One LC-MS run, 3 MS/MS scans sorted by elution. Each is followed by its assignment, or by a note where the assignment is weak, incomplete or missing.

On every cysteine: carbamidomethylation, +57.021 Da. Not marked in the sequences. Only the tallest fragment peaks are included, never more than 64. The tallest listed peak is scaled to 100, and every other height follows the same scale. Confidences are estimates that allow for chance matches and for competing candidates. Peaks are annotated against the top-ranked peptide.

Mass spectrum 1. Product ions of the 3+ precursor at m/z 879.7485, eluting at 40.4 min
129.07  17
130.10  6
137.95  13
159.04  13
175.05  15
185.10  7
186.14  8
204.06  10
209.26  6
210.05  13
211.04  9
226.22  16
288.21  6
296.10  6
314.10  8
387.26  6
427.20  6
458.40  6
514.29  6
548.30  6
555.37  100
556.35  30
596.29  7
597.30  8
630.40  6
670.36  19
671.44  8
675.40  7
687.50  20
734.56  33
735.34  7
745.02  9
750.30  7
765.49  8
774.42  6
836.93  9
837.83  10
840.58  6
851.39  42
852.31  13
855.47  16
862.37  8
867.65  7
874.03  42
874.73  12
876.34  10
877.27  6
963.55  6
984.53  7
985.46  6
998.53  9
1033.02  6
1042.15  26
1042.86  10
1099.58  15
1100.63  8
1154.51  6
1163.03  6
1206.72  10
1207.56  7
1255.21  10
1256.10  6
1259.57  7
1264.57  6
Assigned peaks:
ion	m/z
imm(W)	159.04
y1	175.05
b2	226.22
y2	288.21
b3-NH3	296.10
y3	387.26
y4	458.40
y5	555.37
y5 isotope	556.35
y11++	630.40
y6	670.36
y6 isotope	671.44
y12++	687.50
y13++	745.02
y14++	837.83
y8	855.47
prec-H2O+++	874.03
b8	876.34
b8 isotope	877.27
b9	963.55
y17++	998.53
y18++ or b18++	1042.15
y10	1099.58
y10 isotope	1100.63
y20++	1163.03
y21++	1206.72
y22++	1255.21
y11	1259.57
b11	1264.57
Call: KPSQ(+0.98)LSSFSWDNCDEGKDPAVIR
Estimated probability: 0.90
Not ruled out: none in contention
Explained intensity: 57%; Source protein: Ganglioside GM2 activator (GM2A, P17900); Stretches of unproven order: Q4-S6, S7-F8, D14-E15, G16-K17

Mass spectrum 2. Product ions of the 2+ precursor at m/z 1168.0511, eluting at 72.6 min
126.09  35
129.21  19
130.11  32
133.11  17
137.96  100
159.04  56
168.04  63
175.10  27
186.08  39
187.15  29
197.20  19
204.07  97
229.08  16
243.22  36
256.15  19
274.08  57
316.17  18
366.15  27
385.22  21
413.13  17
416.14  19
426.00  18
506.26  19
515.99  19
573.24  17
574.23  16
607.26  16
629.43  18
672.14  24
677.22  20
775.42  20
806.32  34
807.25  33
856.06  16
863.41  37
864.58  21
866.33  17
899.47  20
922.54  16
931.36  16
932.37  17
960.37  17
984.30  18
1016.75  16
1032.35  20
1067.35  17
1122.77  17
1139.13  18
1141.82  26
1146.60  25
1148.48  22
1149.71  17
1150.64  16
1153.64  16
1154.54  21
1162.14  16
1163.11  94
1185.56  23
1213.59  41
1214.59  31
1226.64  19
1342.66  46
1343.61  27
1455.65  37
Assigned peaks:
ion	m/z
a1	129.21
imm(W)	159.04
b3	385.22
b11++	607.26
b5	677.22
y6-H2O	775.42
b6	806.32
b7	863.41
b7 isotope	864.58
a8	932.37
b8	960.37
a11	1185.56
b11	1213.59
b11 isotope	1214.59
b12	1342.66
b12 isotope	1343.61
b13	1455.65
Call: RLDYQ(+0.98)EGPPGVEISCWSVEL
Estimated probability: 0.80
Not ruled out: none in contention

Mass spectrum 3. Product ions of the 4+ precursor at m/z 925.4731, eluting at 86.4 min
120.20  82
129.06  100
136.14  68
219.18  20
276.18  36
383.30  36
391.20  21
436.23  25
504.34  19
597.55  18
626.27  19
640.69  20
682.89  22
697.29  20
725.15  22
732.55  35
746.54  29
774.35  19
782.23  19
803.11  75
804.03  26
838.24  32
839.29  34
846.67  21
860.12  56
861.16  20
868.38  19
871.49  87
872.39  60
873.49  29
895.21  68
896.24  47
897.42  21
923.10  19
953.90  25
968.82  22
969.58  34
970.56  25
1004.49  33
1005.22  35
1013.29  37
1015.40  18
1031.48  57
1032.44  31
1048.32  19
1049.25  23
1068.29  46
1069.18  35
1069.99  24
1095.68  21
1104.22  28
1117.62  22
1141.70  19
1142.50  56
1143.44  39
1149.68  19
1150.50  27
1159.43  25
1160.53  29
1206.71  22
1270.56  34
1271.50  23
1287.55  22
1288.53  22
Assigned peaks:
ion	m/z
imm(F)	120.20
y1-H2O	129.06
imm(Y)	136.14
b2	276.18
y3	383.30
b3	391.20
y7++	436.23
b4	504.34
b16+++	597.55
b12++	697.29
y6	774.35
y13++	846.67
b15++	860.12
y7	871.49
y7 isotope	872.39
b18++	1004.49
y8	1031.48
y8 isotope	1032.44
b27+++ or b19++	1068.29
y18++	1104.22
b20++	1150.50
y9	1159.43
b21++	1206.71
b22++ or y10-NH3	1270.56
y10	1287.55
y10 isotope	1288.53
Call: FKDLGEEN(+0.98)FKALVLIAFAQYLQQCPFEDHVK
Estimated probability: 0.55
Not ruled out: FKDLGEENFKALVLIAFAQYLQQCPFEDHVK via the M+1 peak, probability 0.25; FKDLGEENFKALVLIAFAQ(+0.98)YLQQCPFEDHVK, probability 0.05
Source protein: Albumin (ALB, P02768)

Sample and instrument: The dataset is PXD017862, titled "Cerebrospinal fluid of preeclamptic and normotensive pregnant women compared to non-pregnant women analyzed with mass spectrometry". The sample is from Homo sapiens. Recorded for this sample: material: cerebrospinal fluid. Digested with trypsin. Instrument: Orbitrap Fusion Lumos (fragmentation by HCD). Expect fragment mass errors of up to 0.5 m/z.